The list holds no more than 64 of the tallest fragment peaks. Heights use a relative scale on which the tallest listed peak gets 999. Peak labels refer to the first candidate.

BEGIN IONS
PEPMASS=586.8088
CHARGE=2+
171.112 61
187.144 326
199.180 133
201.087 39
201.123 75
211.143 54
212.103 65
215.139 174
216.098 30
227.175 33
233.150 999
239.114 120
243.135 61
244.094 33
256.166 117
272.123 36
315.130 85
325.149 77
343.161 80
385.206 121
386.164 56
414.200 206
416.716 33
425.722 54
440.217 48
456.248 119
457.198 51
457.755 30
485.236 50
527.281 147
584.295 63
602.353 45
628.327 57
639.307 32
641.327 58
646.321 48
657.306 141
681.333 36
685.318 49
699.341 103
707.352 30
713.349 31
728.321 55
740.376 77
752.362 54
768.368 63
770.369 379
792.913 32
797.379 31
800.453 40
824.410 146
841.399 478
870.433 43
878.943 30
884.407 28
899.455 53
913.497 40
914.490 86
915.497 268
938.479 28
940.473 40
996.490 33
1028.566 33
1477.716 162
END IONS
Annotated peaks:
233.150: y2 +TI
256.166: b3 +AAI
385.206: b4 +E
456.248: b5 +A
527.281: b6 +A
584.295: b7 +G
641.327: b8 +G
770.369: b9 +E
841.399: b10 +A
940.473: b11 +V
215.139: y2-H2O
628.327: y7-H2O
899.455: y10-H2O
752.362: b9-H2O
171.112: int. AV
201.087: int. EA
201.123: int. VT
243.135: int. IE
244.094: int. GGE
272.123: int. EAA
315.130: int. AGGE
Assignment: AAIEAAGGEAVTI
Chance of being right: 99%
Modifications: none; Elemental formula: C50H85N13O19; Theoretical neutral mass: 1171.6085 Da; Error: -4.6 ppm; Share of listed intensity explained: 51%; Backbone bonds with an ion: 9 of 12; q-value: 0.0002; Protein match: Large ribosomal subunit protein uL15 (rplO, A5FN02); Residues: 138-150; Precursor neutral mass: 1171.603 Da; Residues the ladder does not order: A1-I3, T12-I13

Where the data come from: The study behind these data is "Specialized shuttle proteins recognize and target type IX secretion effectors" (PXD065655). The sample is from Flavobacterium johnsoniae. Conditions of this sample: strain: CJ1827 (streptomycin-resistant derivative of ATCC 17061); material: cell lysate; medium: Casitone Yeast Extract (CYE); extract: anti-GFP co-immunoprecipitation after DSSO cross-linking. Digestion enzyme: trypsin. Mass spectrometer: Q Exactive Plus. Processing: isotope clusters collapsed and converted to charge 1; other peaks left as measured.